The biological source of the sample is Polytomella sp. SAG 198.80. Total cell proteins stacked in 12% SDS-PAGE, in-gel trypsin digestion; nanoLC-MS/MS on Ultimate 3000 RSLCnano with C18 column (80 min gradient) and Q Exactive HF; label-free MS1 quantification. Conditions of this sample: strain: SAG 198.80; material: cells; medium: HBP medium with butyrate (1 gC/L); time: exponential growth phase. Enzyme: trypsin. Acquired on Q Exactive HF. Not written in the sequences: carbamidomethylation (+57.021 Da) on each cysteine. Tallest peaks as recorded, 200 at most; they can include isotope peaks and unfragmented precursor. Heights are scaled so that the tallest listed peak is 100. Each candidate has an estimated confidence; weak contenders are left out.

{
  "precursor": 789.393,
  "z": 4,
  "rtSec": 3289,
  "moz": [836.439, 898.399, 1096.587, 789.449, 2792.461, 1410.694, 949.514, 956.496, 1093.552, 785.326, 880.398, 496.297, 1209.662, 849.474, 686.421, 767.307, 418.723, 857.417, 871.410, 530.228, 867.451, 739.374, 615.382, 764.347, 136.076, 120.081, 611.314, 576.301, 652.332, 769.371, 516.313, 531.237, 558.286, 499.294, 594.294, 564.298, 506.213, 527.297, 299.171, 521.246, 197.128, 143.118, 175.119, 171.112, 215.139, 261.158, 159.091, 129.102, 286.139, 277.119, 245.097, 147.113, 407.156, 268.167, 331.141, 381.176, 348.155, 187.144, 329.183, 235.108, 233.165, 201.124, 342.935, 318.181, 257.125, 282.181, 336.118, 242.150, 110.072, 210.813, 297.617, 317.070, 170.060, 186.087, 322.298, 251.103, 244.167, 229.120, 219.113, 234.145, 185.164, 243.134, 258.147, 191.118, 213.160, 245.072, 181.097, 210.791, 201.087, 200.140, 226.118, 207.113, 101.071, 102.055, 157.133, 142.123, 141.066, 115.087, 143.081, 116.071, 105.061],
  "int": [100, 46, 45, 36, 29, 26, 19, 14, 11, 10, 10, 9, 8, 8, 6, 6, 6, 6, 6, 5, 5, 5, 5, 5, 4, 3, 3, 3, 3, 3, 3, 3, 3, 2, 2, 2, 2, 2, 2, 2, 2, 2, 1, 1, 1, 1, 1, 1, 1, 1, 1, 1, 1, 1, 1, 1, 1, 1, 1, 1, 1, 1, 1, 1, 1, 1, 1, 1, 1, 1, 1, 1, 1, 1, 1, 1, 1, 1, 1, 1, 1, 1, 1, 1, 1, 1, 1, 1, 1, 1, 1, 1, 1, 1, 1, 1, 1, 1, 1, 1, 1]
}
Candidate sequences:
1) EEQHFNLPM[+15.9949]LGDYAVGQLFLPQDAHLR 0.90
Modifications: oxidation on M9; Formula: C142H212N38O42S; Theoretical neutral mass: 3153.5342 Da; Intensity explained: 58%; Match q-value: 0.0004; Order taken from the database: E1-N6, P8-Q17, A24-L26
Ion assignments:
101.071	immonium Q
102.055	a1
110.072	immonium H
120.081	immonium F
136.076	immonium Y
143.118	int(LG-CO)
171.112	int(LG)
175.119	y1
186.087	int(GQ)
207.113	int(YA-CO)
226.118	int(PQ)
233.165	int(LF-CO)
235.108	int(YA)
242.150	int(QL)
261.158	int(LF)
286.139	int(LGD)
299.171	int(GQL)
336.118	int(GDY)
407.156	int(GDYA)
418.723	y7^2+
496.297	y4
530.228	int(PM[+15.9949]LGD)
531.237	int(PM[+15.9949]LGD) 13C
594.294	y5-NH3
611.314	y5
739.374	y6
767.307	b6-H2O
785.326	b6
836.439	y7
880.398	b7-H2O
898.399	b7
949.514	y8
1096.587	y9
1209.662	y10